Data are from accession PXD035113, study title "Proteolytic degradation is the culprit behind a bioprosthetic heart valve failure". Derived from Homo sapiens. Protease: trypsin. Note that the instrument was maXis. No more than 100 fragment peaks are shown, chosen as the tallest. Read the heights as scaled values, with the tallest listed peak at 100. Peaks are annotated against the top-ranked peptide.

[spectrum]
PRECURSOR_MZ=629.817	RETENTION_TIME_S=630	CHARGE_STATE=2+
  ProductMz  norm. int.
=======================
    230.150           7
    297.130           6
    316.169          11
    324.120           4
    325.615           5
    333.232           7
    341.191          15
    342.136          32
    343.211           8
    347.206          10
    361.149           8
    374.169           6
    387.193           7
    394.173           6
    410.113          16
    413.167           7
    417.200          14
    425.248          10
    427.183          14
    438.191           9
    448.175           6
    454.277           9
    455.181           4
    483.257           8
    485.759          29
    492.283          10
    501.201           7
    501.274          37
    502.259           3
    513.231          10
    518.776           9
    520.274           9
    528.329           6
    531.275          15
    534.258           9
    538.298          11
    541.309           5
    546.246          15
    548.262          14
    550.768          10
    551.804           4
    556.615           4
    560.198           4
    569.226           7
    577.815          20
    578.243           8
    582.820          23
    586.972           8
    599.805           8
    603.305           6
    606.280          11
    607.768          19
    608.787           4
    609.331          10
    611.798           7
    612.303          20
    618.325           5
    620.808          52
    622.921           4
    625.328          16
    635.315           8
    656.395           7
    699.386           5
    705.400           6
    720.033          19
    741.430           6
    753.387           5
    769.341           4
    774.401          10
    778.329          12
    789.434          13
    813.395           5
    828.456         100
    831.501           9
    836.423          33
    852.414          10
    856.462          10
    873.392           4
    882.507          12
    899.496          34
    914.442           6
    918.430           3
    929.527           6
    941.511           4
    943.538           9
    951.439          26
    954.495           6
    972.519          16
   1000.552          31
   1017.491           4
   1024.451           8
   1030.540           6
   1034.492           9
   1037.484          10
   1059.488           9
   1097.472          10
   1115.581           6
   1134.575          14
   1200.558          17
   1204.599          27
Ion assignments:
  341.191 y3
  454.277 y4
  541.309 y5
  741.430 y7
  828.456 y8
  899.496 y9
  1000.552 y10
  918.430 b9
  342.136 b3-H2O
  413.167 b4-H2O
  1037.484 b10-H2O
  620.808 precursor-H2O²⁺
Best candidate: EETASSISLHGK (0.99)
Matched intensity: 25%
Backbone bonds with an ion: 7 of 11
Protein's organism: Homo sapiens
Residues the ladder does not order: S6-I7, H10-K12